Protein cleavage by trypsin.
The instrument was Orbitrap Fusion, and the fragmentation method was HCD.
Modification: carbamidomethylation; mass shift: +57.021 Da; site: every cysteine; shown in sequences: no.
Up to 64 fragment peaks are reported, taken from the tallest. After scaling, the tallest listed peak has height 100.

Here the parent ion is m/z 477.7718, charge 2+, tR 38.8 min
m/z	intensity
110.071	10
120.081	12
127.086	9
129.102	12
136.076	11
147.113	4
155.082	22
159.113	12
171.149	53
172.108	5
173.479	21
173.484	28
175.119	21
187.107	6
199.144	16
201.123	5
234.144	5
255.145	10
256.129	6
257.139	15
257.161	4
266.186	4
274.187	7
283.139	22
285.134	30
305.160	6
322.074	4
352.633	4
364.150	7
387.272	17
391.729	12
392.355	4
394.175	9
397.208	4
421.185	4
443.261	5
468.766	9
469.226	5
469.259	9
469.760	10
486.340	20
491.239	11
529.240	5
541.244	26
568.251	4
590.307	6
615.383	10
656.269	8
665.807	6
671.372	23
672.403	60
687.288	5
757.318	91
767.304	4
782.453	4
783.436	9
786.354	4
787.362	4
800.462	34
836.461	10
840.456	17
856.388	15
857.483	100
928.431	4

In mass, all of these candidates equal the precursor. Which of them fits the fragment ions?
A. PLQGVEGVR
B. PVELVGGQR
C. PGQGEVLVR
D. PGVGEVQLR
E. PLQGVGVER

C fits best.

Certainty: very strong, 99%
Ions assigned:
127.086  a2
155.082  b2
175.119  y1
255.145  a3
257.161  y2-NH3
274.187  y2
283.139  b3
387.272  y3
391.729  y7-H2O²⁺
468.766  prec-H2O²⁺
469.259  prec-NH3²⁺
469.760  prec-NH3²⁺ M+1
486.340  y4
615.383  y5
672.403  y6
782.453  y7-H2O
783.436  y7-NH3
800.462  y7
840.456  y8-NH3
857.483  y8